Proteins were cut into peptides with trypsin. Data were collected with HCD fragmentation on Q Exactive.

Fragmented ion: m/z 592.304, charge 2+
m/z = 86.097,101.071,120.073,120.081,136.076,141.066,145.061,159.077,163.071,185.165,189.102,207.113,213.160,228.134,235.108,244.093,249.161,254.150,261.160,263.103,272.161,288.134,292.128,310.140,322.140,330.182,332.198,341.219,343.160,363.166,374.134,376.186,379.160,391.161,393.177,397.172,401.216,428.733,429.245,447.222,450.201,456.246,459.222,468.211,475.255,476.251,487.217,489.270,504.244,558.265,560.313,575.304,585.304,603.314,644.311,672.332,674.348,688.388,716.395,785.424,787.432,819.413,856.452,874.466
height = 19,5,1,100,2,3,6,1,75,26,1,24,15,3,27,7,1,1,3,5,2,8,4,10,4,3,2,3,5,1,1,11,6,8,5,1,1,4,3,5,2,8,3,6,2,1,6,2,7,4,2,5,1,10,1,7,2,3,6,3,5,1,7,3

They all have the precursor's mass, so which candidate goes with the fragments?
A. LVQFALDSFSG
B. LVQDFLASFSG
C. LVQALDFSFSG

B, sequence LVQDFLASFSG. b and y ions matched: 7 for A, 11 for B and 7 for C.

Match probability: 0.99
Fragment annotation:
  86.097 immonium L/I
  101.071 immonium Q
  120.081 immonium F
  141.066 AS-H2O internal
  145.061 y2-H2O
  159.077 AS internal
  163.071 y2
  185.165 a2
  207.113 SF-CO internal
  213.160 b2
  228.134 VQ internal
  235.108 SF internal
  244.093 QD internal
  254.150 LAS-H2O internal
  261.160 FL internal
  263.103 DF internal
  272.161 LAS internal
  292.128 y3-H2O
  310.140 y3
  322.140 SFS internal
  332.198 FLA internal
  341.219 b3
  343.160 VQD internal
  376.186 DFL internal
  379.160 y4-H2O
  391.161 QDF internal
  393.177 ASFS internal
  397.172 y4
  447.222 DFLA internal
  450.201 y5-H2O
  456.246 b4
  468.211 y5
  504.244 QDFL internal
  585.304 b5-H2O
  603.314 b5
  716.395 b6
  787.432 b7
  856.452 b8-H2O
  874.466 b8